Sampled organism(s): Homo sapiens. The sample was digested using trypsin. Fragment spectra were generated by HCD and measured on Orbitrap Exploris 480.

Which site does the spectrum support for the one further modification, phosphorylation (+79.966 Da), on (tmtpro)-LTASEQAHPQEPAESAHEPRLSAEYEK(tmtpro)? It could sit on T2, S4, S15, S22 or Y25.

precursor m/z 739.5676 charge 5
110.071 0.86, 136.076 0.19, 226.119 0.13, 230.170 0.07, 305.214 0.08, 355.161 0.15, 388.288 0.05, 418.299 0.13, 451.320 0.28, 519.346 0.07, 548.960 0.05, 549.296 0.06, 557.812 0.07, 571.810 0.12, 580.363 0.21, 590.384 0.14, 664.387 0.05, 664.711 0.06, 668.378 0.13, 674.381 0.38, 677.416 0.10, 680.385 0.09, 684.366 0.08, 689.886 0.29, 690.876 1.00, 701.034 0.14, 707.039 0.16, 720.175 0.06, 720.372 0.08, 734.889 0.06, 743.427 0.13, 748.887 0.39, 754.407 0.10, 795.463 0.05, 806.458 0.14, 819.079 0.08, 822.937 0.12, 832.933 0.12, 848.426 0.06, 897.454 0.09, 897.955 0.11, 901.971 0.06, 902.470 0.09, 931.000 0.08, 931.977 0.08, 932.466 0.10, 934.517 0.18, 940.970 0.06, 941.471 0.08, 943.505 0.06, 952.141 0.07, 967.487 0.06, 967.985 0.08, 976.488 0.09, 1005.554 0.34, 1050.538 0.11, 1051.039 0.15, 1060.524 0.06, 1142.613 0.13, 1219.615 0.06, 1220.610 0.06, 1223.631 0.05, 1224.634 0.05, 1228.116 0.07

S22, not Y25, is consistent with y3 at 743.427 and y5 at 943.505. Agreement with b15²⁺ at 940.970 and b16²⁺ at 976.488 is found for S22 but not for S15. On the basis of b11²⁺ at 748.887, b6 at 934.517 and b7 at 1005.554, the site that fits is S22, not S4. With the modification at S22, the peptide reads (tmtpro)-LTASEQAHPQEPAESAHEPRLS(ph)AEYEK(tmtpro).

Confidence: 0.99
Annotation: 110.071 [Imm-H]; 136.076 [Imm-Y]; 226.119 [int PQ]; 305.214 [intact tag]; 355.161 [int PQE]; 418.299 [b1]; 451.320 [y1]; 519.346 [b2]; 571.810 [b8²⁺]; 580.363 [y2]; 590.384 [b3]; 677.416 [b4]; 684.366 [b10²⁺]; 689.886 [y9-H3PO4²⁺]; 743.427 [y3]; 748.887 [b11²⁺]; 754.407 [y10-H3PO4²⁺]; 806.458 [b5]; 822.937 [y11-H3PO4²⁺]; 832.933 [b13²⁺]; 897.454 [b14²⁺]; 897.955 [b14²⁺ isotope]; 901.971 [y13-H3PO4²⁺]; 902.470 [y13-H3PO4²⁺ isotope]; 934.517 [b6]; 940.970 [b15²⁺]; 941.471 [b15²⁺ isotope]; 943.505 [y5]; 967.487 [b16-H2O²⁺]; 967.985 [b16-H2O²⁺ isotope]; 976.488 [b16²⁺]; 1005.554 [b7]; 1050.538 [y16-H3PO4²⁺]; 1051.039 [y16-H3PO4²⁺ isotope]; 1142.613 [b8]